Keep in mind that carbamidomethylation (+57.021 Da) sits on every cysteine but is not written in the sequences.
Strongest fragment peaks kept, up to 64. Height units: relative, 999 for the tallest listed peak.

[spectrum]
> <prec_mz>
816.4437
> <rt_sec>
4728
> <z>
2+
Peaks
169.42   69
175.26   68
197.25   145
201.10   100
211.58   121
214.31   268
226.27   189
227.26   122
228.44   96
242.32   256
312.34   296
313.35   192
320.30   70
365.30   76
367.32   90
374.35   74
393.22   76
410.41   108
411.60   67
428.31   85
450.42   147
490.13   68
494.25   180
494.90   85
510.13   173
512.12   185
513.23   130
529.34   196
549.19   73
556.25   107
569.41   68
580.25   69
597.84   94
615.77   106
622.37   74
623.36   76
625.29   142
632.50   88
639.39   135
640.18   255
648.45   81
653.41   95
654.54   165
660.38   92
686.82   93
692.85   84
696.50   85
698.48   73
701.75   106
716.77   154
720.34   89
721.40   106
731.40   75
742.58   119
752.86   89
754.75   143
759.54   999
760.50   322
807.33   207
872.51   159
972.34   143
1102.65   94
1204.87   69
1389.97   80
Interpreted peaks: 175.26 y1 | 450.42 y3 | 759.54 y6 | 872.51 y7 | 1102.65 y9 | 1389.97 y12 | 226.27 b2-NH3 | 742.58 y6-NH3 or b7-H2O
Top candidate: Q(deam)LADTMVLPVIQFR [35%]; alternatively QLADTMVLPVIQ(deam)FR [20%]; alternatively QLADTMVLPVIQFR at M+1 [10%]

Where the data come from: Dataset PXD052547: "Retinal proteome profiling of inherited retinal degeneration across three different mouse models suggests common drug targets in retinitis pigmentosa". The sample derives from Mus musculus. Sample conditions: material: retina; genotype: RhoP23H/WT heterozygous; health: retinitis pigmentosa model (autosomal dominant). Proteins were proteolysed with trypsin. The peptide ions were fragmented by HCD; the mass spectrometer was Orbitrap Fusion Lumos. Fragment tolerance: 0.5 m/z.